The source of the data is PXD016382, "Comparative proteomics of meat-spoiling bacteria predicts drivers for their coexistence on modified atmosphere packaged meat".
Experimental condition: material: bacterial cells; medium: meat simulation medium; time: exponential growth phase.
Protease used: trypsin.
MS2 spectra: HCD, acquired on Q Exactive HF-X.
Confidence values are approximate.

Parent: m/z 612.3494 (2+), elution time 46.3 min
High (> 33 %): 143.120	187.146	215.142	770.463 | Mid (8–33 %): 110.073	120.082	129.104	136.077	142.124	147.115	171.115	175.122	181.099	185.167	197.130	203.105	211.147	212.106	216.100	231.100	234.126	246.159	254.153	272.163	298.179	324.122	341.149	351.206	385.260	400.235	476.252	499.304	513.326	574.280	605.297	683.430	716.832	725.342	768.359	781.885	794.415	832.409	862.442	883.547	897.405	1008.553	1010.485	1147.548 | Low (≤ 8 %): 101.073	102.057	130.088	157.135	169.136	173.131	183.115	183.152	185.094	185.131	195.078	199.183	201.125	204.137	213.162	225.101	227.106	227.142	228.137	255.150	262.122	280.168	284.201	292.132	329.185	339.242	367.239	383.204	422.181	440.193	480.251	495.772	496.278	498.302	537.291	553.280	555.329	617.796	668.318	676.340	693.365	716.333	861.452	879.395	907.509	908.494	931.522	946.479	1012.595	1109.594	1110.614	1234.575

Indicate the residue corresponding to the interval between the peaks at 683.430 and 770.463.
For a gap of 87.033, the match is serine (S), with residue mass 87.032.

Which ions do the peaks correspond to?
- 770.463: y8
- 212.106: b2
- 246.159: y2
- 400.235: y4
- 341.149: b3
- 883.547: y9
- 175.122: y1
- 683.430: y7
- 324.122: b3-NH3
- 513.326: y5
- 195.078: b2-NH3
- 693.365: b7-H2O
- 383.204: y4-NH3
- 102.057: imm E
- 1012.595: y10
- 555.329: y11^2

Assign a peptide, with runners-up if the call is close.
1. NPEISAVIPGAR - 99%
Probably mixed in: GITINTSHIEYETEAR (3+, m/z 611.97): b2 171.115, b3 272.163, y4 476.252, y5 605.297, y6 768.359, y7 897.405, y9 1147.548